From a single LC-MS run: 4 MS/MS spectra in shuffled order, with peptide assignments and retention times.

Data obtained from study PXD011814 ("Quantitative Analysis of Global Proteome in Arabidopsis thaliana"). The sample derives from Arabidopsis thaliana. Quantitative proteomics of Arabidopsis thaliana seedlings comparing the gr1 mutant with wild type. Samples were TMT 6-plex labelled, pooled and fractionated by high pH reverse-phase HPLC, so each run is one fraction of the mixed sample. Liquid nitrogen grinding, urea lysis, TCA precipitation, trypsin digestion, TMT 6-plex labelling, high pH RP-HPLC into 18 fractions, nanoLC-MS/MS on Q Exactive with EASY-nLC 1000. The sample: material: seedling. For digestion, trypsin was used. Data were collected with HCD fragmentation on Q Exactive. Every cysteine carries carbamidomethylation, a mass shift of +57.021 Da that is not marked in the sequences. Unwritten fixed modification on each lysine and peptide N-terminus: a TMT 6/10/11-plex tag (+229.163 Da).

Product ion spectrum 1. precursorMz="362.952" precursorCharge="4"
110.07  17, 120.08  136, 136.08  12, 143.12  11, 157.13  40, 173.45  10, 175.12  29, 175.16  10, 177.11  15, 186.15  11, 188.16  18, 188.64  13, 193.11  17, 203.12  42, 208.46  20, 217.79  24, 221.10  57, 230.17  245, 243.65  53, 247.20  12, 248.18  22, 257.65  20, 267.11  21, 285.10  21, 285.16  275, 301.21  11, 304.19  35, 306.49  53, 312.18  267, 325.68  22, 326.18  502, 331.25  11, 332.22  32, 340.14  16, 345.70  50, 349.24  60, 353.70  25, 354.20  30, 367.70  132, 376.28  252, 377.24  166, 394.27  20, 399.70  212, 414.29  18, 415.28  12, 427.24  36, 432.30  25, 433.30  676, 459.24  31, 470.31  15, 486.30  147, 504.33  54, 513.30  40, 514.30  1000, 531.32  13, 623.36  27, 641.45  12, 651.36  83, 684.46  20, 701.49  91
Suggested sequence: FHHM(+15.99)FAGK (0.99)
Annotated peaks: 110.07 immonium H; 120.08 immonium F; 188.64 y1 2+; 217.79 b3 3+; 230.17 intact tag; 257.65 b2 2+; 285.10 internal-HM(+15.99); 326.18 b3 2+; 349.24 a1; 376.28 y1; 377.24 b1; 399.70 b4 2+; 415.28 y2-H2O; 433.30 y2; 486.30 a2; 504.33 y3; 514.30 b2; 623.36 a3; 651.36 b3
Retention time: 14.9 min

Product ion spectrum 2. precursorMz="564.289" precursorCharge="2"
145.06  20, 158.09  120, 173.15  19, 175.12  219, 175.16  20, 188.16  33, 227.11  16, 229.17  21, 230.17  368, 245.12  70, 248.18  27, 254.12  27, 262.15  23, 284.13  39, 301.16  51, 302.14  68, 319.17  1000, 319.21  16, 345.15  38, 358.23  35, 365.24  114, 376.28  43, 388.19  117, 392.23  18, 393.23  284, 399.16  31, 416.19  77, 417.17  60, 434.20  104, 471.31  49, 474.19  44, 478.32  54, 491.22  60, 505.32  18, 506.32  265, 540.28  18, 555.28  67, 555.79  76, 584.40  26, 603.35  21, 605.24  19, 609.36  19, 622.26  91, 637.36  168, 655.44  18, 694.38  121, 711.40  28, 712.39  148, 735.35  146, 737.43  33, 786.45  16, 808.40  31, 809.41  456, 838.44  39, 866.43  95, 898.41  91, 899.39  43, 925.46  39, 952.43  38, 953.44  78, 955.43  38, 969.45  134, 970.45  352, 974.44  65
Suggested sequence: YLMGN(+0.98)GSR (0.99)
Annotated peaks: 145.06 internal-GS; 158.09 y1-NH3; 175.12 y1; 230.17 intact tag; 245.12 y2-NH3; 262.15 y2; 301.16 y3-H2O; 302.14 y3-NH3; 319.17 y3; 365.24 a1; 393.23 b1; 416.19 y4-H2O; 417.17 y4-NH3; 434.20 y4; 474.19 y5-NH3; 478.32 a2; 491.22 y5; 506.32 b2; 555.28 precursor-H2O 2+; 555.79 precursor-H2O 2+ isotope; 605.24 y6-NH3; 609.36 a3; 622.26 y6; 637.36 b3; 694.38 b4; 735.35 y7; 809.41 b5; 838.44 a6; 866.43 b6
Retention time: 20.5 min

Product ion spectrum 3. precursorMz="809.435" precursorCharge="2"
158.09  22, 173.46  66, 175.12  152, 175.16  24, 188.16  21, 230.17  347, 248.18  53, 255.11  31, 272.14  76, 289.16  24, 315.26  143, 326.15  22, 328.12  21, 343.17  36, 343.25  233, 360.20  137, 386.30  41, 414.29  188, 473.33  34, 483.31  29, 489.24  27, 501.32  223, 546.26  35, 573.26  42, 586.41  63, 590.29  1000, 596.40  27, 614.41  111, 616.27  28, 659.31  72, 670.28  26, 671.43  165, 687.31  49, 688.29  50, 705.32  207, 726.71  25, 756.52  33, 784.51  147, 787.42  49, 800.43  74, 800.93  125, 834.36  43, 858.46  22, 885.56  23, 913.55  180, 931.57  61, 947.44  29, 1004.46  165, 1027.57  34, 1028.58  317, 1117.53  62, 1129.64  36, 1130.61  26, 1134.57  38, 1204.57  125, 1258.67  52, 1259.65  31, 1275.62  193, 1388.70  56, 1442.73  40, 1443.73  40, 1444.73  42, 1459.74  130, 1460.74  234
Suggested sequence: LASIGLEN(+0.98)TEANR (0.99)
Annotated peaks: 158.09 y1-NH3; 175.12 y1; 230.17 intact tag; 272.14 y2-NH3; 289.16 y2; 315.26 a1; 343.17 y3-NH3; 343.25 b1; 360.20 y3; 386.30 a2; 414.29 b2; 473.33 a3; 483.31 b3-H2O; 489.24 y4; 501.32 b3; 573.26 y5-NH3; 586.41 a4; 590.29 y5; 596.40 b4-H2O; 614.41 b4; 671.43 b5; 687.31 y6-H2O; 688.29 y6-NH3; 705.32 y6; 756.52 a6; 784.51 b6; 800.43 precursor-H2O 2+; 800.93 precursor-NH3 2+; 834.36 y7; 885.56 a7; 913.55 b7; 947.44 y8; 1004.46 y9; 1028.58 b8; 1129.64 b9; 1204.57 y11; 1258.67 b10; 1275.62 y12
Retention time: 25.2 min

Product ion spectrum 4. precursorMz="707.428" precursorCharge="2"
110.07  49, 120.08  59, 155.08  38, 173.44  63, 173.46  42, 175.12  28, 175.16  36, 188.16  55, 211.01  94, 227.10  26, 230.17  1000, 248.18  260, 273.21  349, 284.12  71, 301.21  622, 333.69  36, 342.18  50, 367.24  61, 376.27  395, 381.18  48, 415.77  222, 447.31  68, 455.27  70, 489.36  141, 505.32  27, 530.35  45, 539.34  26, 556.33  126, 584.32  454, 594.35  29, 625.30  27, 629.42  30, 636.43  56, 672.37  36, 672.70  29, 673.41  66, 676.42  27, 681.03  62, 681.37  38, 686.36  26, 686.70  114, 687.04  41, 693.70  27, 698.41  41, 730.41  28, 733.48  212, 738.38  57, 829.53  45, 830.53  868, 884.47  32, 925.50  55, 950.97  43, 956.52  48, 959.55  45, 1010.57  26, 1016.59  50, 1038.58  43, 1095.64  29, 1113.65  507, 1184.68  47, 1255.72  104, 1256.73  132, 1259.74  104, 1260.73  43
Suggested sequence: APGEPPFIK (0.99)
Annotated peaks: 120.08 immonium F; 155.08 internal-PG; 227.10 internal-EP; 230.17 intact tag; 273.21 a1; 284.12 internal-PGE; 301.21 b1; 342.18 internal-PPF; 367.24 y4 2+; 376.27 y1; 381.18 internal-PGEP; 415.77 y5 2+; 489.36 y2; 556.33 a4; 584.32 b4; 625.30 internal-PGEPPF; 636.43 y3; 681.37 b5; 733.48 y4; 830.53 y5; 925.50 b7; 1016.59 y7; 1038.58 b8; 1095.64 y8-H2O; 1113.65 y8
Retention time: 25.1 min